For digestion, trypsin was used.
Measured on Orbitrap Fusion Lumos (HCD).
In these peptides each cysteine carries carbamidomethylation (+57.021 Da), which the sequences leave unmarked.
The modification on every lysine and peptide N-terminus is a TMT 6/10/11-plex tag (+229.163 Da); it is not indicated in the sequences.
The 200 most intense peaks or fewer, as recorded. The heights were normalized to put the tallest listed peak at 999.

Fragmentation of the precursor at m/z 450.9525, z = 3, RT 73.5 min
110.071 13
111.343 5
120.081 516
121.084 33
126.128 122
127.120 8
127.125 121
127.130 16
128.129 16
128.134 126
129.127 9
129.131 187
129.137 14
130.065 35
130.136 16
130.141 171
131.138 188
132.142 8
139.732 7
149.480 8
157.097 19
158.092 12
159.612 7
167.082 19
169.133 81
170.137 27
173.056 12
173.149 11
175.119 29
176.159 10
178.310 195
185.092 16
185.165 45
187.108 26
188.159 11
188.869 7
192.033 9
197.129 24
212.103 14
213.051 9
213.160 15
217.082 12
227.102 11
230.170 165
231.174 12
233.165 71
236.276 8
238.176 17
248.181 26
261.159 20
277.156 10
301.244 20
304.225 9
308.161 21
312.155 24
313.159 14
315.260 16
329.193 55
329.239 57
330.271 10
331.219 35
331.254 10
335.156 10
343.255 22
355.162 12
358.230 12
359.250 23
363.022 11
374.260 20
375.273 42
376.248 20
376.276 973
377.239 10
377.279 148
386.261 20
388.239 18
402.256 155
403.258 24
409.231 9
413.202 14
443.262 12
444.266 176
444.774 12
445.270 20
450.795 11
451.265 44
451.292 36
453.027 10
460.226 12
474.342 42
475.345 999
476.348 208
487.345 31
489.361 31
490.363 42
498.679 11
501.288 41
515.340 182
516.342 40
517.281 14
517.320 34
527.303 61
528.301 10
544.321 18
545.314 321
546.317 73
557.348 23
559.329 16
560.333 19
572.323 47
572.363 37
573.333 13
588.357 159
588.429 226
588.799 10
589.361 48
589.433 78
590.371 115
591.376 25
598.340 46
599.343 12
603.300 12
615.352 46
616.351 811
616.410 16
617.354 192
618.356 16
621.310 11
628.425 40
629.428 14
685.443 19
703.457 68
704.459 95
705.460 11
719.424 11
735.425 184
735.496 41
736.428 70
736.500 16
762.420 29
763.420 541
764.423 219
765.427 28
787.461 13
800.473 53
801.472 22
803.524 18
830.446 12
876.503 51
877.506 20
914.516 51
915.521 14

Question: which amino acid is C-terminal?
Lysine (K)

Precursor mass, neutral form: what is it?
It comes to 1349.836 Da, via (m/z − 1.00728) × 3.

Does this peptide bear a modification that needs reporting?
The answer is no.

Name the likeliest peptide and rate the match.
VDTAFIVK - 99%

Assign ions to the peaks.
ion	m/z
immonium F	120.081
immonium F isotope	121.084
reporter	126.128
reporter	127.120
reporter	127.125
reporter	127.130
reporter	128.129
reporter	128.134
reporter	129.127
reporter	129.131
reporter	129.137
reporter	130.136
reporter	130.141
reporter	131.138
reporter isotope	132.142
internal-IV-CO	185.165
internal-IV	213.160
internal-DT	217.082
tag ion	230.170
tag ion isotope	231.174
internal-FI-CO	233.165
y2++	238.176
internal-FI	261.159
a1+	301.244
b1+	329.239
y1-NH3+	359.250
y1+	376.276
y1+ isotope	377.279
b2+	444.266
b2+ isotope	445.270
y2+	475.345
y2+ isotope	476.348
a3+	517.320
b3-H2O+	527.303
b3-H2O+ isotope	528.301
b3+	545.314
b3+ isotope	546.317
a4+	588.357
y3+	588.429
a4+ isotope	589.361
y3+ isotope	589.433
b4-H2O+	598.340
b4-H2O+ isotope	599.343
b4+	616.351
b4+ isotope	617.354
b4+ 2nd isotope	618.356
a5+	735.425
y4+	735.496
a5+ isotope	736.428
y4+ isotope	736.500
b5+	763.420
b5+ isotope	764.423
b5+ 2nd isotope	765.427
b6+	876.503
b6+ isotope	877.506